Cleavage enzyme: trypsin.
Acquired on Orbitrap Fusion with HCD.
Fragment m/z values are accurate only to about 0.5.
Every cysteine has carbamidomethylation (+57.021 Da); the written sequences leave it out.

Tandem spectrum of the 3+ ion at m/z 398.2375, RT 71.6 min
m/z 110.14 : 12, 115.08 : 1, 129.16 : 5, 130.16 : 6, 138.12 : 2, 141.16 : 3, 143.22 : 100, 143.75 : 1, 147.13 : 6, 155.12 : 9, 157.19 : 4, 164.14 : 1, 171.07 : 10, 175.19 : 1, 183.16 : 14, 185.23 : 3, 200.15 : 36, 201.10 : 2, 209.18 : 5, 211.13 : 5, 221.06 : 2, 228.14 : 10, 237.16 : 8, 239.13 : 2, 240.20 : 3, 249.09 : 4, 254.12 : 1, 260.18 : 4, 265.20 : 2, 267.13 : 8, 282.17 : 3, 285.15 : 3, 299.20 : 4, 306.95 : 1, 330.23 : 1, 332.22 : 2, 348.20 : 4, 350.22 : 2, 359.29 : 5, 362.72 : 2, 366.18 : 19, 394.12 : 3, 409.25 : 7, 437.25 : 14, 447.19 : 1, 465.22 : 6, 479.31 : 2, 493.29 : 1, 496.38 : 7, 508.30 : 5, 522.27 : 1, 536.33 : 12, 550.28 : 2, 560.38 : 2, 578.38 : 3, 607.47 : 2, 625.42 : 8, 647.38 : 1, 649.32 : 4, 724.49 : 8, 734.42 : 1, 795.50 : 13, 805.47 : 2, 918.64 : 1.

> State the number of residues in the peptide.
Residues: 11.

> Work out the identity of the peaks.
- immonium H, 110.14
- y1-18, 129.16
- a2, 143.22
- y1, 147.13
- b2, 171.07
- y2, 260.18
- b3-18, 267.13
- b3, 285.15
- y3, 359.29
- y4-17, 479.31
- y4, 496.38
- y5, 625.42
- y6, 724.49
- y7, 795.50

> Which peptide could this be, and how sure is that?
GINLAVEHVLK - 99%

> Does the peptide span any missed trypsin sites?
No, none.